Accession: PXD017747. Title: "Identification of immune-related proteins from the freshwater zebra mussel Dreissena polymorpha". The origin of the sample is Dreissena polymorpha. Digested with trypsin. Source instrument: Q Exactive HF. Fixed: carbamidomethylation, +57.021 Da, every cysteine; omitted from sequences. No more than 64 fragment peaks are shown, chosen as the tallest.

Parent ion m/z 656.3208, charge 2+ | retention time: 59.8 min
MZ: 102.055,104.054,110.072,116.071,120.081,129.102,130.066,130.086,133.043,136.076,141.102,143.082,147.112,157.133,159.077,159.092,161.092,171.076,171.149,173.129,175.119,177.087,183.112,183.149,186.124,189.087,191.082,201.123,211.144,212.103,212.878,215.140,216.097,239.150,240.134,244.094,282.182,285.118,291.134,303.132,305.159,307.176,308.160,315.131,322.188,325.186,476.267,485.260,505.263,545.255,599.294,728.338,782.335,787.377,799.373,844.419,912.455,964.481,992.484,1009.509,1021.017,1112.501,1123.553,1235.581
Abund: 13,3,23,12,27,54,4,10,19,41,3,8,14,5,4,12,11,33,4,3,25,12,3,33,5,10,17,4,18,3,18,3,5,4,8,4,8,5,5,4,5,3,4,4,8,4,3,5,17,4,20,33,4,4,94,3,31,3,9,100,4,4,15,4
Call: STNPLAENYFR (confidence 99%)
Mods: none; Mass error: +1.2 ppm; Backbone bonds with an ion: 8 of 10; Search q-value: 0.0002; Source protein: Beta-glucuronidase (DPMN_007002, A0A9D4MWH5); Residues: 454-464; Species: Dreissena polymorpha; Observed mass: 1310.627 Da; Order not shown by the fragments: S1-T2, N8-Y9
Matched peaks:
imm E 102.055
imm F 120.081
imm Y 136.076
a2 161.092
b2-H2O 171.076
y1 175.119
int(PL-CO) 183.149
b2 189.087
int(PL) 211.144
int(NP) 212.103
int(TN) 216.097
int(EN) 244.094
int(PLA) 282.182
b3-H2O 285.118
b3 303.132
y2-NH3 305.159
int(AEN) 315.131
y2 322.188
int(NPL) 325.186
y8++ 505.263
y4 599.294
y5 728.338
y6-NH3 782.335
y6 799.373
y7 912.455
y8-NH3 992.484
y8 1009.509
y9 1123.553